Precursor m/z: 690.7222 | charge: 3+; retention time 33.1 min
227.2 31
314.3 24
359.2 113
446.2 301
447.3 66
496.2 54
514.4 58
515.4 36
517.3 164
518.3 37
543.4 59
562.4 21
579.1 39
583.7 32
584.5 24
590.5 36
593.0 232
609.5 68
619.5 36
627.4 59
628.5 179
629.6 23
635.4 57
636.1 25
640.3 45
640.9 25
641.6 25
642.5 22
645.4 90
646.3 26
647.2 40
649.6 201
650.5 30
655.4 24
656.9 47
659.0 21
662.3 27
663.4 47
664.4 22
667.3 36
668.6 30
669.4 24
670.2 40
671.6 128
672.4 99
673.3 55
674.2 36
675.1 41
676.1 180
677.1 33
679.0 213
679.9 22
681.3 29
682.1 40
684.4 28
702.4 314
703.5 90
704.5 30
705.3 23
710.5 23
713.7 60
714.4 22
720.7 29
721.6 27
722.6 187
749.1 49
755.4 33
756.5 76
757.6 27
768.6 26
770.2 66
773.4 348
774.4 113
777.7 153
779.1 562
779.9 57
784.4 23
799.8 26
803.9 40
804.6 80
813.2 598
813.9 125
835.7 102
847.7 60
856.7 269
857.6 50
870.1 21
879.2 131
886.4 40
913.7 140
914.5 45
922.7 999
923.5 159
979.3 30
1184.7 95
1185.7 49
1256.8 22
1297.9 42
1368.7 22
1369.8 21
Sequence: LLSSILTYH[Carbamidomethyl]VIAGQASPSR (prob. 0.90)
Share of listed intensity explained: 67%; Cleavages seen: 15 of 18; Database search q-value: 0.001; From protein: Cell surface glycolipoprotein MPT83 (mpt83, P9WNF3); Species: Mycobacterium tuberculosis; Observed mass: 2069.145 Da; Order taken from the database: P17-R19
What each peak is: 359.2 (y3 +PSR) | 446.2 (y4 +S) | 517.3 (y5 +A) | 645.4 (y6 +Q) | 702.4 (y7 +G) | 773.4 (y8 +A) | 590.5 (y11^2+ +H[Carbamidomethyl]VI) | 671.6 (y12^2+ +Y) | 722.6 (y13^2+ +T) | 779.1 (y14^2+ +L) | 835.7 (y15^2+ +I) | 879.2 (y16^2+ +S) | 922.7 (y17^2+ +S) | 227.2 (b2 +LL) | 514.4 (b5 +SSI) | 627.4 (b6 +L) | 543.4 (b9^2+ +TYH[Carbamidomethyl]) | 1184.7 (b10 +V) | 593.0 (b10^2+) | 1297.9 (b11 +I) | 649.6 (b11^2+) | 777.7 (b14^2+ +AGQ) | 813.2 (b15^2+ +A) | 856.7 (b16^2+ +S) | 755.4 (y8-H2O) | 913.7 (y17-H2O^2+) | 710.5 (b7-H2O) | 676.1 (b12-H2O^2+) | 447.3 (y4 iso1) | 518.3 (y5 iso1) | 646.3 (y6 iso1) | 703.5 (y7 iso1) | 774.4 (y8 iso1) | 1185.7 (b10 iso1)

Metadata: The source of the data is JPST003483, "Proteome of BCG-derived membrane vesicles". Derived from Mycobacterium tuberculosis variant bovis BCG. Experimental condition: strain: BCG; material: membrane vesicles; extract: SDS-PAGE in-gel tryptic digest. Digest: trypsin. MS instrument: LTQ Orbitrap Velos Pro. Fragments were measured at unit resolution, so match them within 0.5 m/z.